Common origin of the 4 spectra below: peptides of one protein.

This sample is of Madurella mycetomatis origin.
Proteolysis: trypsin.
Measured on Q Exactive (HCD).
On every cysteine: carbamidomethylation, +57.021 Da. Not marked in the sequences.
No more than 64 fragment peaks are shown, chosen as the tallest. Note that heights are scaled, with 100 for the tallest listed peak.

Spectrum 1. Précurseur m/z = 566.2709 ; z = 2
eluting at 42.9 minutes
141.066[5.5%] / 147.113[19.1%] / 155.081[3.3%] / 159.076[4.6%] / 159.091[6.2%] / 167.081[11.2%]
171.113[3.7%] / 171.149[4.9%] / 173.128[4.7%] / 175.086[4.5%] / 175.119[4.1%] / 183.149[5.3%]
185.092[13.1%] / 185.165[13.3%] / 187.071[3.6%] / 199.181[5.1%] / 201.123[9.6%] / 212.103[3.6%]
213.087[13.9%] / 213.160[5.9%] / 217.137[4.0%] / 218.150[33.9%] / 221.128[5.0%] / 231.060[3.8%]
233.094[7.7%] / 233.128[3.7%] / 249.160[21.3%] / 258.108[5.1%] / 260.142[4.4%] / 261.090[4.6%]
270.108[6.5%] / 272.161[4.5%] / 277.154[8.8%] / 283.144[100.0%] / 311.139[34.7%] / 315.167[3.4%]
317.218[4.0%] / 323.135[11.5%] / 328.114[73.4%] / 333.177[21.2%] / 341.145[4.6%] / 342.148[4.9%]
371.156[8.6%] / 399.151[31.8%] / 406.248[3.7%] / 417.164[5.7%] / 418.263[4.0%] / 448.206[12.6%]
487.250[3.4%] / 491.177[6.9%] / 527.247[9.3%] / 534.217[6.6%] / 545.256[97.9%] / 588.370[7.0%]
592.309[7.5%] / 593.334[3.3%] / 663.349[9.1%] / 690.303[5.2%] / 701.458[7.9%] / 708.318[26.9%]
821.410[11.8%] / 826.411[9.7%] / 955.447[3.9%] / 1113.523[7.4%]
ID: FYLYPDDAK, 0.99
Marked peaks: y1+ at 147.113, internal DA-CO at 159.076, internal PD-CO at 185.092, internal DA at 187.071, y2-NH3+ at 201.123, internal PD at 213.087, y2+ at 218.150, internal DD at 231.060, internal YL-CO at 249.160, internal YL at 277.154, a2+ at 283.144, b2+ at 311.139, y3-H2O+ at 315.167, internal PDD at 328.114, y3+ at 333.177, internal PDDA at 399.151, y4+ at 448.206, internal YPDD at 491.177, y5-H2O+ at 527.247, y5+ at 545.256, y6-H2O+ at 690.303, y6+ at 708.318, y7+ at 821.410

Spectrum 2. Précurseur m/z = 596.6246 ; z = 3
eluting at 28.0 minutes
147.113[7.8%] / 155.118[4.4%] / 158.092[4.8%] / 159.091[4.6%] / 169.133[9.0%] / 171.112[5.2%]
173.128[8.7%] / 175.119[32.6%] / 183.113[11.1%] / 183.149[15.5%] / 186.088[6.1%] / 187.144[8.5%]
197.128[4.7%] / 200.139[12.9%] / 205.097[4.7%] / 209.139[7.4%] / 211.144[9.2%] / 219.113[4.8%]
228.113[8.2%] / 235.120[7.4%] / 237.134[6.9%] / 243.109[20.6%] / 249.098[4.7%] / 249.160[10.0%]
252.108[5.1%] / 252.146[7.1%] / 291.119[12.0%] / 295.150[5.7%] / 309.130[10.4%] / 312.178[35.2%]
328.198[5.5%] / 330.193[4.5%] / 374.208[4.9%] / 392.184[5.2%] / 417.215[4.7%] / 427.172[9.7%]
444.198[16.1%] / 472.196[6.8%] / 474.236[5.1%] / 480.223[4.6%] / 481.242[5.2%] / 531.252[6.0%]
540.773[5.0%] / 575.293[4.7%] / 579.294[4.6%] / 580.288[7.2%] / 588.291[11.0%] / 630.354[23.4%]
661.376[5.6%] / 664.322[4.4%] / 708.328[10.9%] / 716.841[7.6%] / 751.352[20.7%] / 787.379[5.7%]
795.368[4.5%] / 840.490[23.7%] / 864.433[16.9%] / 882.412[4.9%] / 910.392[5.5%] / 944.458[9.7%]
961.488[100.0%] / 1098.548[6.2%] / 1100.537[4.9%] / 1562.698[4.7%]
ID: GANLYGNHPIYFEHR, 0.99
Marked peaks: y1-NH3+ at 158.092, y1+ at 175.119, internal PI-CO at 183.149, internal AN at 186.088, internal PI at 211.144, internal HP at 235.120, b3+ at 243.109, internal NH at 252.108, y2-NH3+ at 295.150, internal GNH at 309.130, y2+ at 312.178, internal PIY at 374.208, internal YGNH at 472.196, y8-H2O++ at 540.773, y4+ at 588.291, y11-NH3++ at 708.328, y11++ at 716.841, y5+ at 751.352, internal PIYFEH at 787.379, y6+ at 864.433, y7-NH3+ at 944.458, y7+ at 961.488, y8+ at 1098.548

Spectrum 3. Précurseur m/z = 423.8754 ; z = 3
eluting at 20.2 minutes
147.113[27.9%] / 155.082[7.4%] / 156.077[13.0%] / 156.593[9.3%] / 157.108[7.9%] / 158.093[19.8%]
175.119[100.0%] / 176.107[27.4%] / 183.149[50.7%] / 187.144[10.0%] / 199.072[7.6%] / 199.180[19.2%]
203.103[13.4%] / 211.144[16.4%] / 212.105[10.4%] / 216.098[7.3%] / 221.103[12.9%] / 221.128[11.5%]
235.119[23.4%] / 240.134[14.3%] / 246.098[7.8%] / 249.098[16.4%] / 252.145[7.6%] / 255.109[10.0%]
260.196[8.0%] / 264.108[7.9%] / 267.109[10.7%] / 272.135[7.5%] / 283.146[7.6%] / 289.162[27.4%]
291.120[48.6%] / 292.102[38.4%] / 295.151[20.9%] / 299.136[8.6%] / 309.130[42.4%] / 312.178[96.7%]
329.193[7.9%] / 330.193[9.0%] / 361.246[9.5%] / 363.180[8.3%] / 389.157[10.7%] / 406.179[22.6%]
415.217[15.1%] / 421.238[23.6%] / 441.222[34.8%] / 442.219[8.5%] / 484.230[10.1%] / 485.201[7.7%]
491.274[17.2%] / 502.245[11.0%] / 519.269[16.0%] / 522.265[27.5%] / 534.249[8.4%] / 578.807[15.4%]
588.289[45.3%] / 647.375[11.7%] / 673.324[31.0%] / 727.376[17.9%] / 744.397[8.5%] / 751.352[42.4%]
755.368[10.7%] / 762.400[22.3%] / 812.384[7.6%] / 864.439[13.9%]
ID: GNHPIYFEHR, 0.99
Marked peaks: y2++ at 156.593, y1-H2O+ at 157.108, y1-NH3+ at 158.093, y1+ at 175.119, internal PI-CO at 183.149, internal PI at 211.144, internal HP at 235.119, internal EH-H2O at 249.098, internal EH at 267.109, b3-H2O+ at 291.120, b3-NH3+ at 292.102, y2-NH3+ at 295.151, b3+ at 309.130, y2+ at 312.178, b4-NH3+ at 389.157, b4+ at 406.179, y3+ at 441.222, a5+ at 491.274, b5-NH3+ at 502.245, b5+ at 519.269, y4+ at 588.289, y5+ at 751.352, y6+ at 864.439

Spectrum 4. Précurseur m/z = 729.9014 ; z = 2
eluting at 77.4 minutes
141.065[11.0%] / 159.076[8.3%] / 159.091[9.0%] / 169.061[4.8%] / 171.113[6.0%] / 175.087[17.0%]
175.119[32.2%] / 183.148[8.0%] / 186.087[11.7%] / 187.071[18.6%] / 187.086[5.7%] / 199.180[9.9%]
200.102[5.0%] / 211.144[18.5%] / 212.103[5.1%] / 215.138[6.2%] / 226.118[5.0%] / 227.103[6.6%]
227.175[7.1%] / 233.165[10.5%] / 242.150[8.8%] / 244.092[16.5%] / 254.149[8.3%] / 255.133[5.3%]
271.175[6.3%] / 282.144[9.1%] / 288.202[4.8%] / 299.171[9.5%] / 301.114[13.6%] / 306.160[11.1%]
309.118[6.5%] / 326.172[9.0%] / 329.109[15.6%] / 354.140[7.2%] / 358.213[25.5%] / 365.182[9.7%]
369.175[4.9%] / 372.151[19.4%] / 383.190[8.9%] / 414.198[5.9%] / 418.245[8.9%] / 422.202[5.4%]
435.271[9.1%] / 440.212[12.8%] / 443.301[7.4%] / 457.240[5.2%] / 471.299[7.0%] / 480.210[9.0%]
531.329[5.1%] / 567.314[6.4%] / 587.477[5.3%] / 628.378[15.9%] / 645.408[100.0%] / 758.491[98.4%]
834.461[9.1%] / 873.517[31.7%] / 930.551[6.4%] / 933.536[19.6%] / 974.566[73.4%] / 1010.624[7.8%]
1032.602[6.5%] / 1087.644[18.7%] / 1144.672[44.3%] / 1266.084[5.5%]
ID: ADQGLTDIPLFLR, 0.99
Marked peaks: a2+ at 159.076, b2-H2O+ at 169.061, internal GL at 171.113, y1+ at 175.119, internal IP-CO at 183.148, internal QG at 186.087, b2+ at 187.071, internal IP at 211.144, internal LT at 215.138, internal DQ at 244.092, y2-NH3+ at 271.175, y2+ at 288.202, internal QGL at 299.171, internal DQG at 301.114, internal DIP at 326.172, b4-H2O+ at 354.140, internal PLF at 358.213, b4+ at 372.151, internal DQGL at 414.198, y3-NH3+ at 418.245, y3+ at 435.271, internal IPLF at 471.299, y4-NH3+ at 531.329, y5-NH3+ at 628.378, y5+ at 645.408, y6+ at 758.491, y7+ at 873.517, y8+ at 974.566, y9+ at 1087.644, y10+ at 1144.672

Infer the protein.
Probable alpha/beta-glucosidase agdC (MMYC01_206961, A0A175VXC6).

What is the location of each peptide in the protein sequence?
GANLYGNHPIYFEHR (194-208), GNHPIYFEHR (199-208), FYLYPDDAK (724-732), ADQGLTDIPLFLR (787-799).

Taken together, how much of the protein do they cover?
37 of 889 amino acid residues (4%).